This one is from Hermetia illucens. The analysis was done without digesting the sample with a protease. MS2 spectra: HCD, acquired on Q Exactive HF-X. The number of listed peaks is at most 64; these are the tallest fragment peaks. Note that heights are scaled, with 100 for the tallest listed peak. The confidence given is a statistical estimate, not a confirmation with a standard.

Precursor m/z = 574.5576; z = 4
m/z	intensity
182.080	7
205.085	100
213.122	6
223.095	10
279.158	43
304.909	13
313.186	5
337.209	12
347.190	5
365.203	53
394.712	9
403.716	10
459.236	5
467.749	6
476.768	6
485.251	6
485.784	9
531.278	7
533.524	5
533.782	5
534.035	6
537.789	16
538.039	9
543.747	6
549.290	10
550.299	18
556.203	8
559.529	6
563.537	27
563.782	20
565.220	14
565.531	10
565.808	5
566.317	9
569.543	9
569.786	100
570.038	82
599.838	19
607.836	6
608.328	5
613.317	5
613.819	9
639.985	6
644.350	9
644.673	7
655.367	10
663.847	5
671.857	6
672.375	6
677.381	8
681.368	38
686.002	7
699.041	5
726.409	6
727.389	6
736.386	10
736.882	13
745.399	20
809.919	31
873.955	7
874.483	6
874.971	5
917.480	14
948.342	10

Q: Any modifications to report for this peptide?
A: The answer is no.

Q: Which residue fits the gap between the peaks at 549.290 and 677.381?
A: Delta = 128.091; match: lysine (K) (residue mass 128.095).

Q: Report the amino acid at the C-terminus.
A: Phenylalanine (F).

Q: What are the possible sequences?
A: RAHPSKEQYVEQVAPPRRF - 99%

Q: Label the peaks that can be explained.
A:
313.186 → internal PSK
337.209 → a3
347.190 → b3-H2O
365.203 → b3
394.712 → b7-H2O++
403.716 → b7++
459.236 → b8-NH3++
467.749 → b8++
485.251 → b12+++
485.784 → y8++
531.278 → b5-H2O
549.290 → b5
550.299 → y9++
599.838 → y10++
644.350 → y16+++
655.367 → y5-NH3
677.381 → b6
681.368 → y11++
726.409 → y6-NH3
736.386 → y12-H2O++
736.882 → y12-NH3++
745.399 → y12++
809.919 → y13++
873.955 → y14++
917.480 → y15++

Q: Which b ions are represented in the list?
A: b3, b5, b6, b7, b8 and b12.

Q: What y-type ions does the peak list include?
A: y8, y9, y10, y11, y12, y13, y14, y15 and y16.

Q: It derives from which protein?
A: Uncharacterized protein (HERILL_LOCUS5475, A0A7R8YSD0), residues 106 to 124.

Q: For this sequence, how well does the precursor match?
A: Calc. m/z 574.5581, error -0.8 ppm.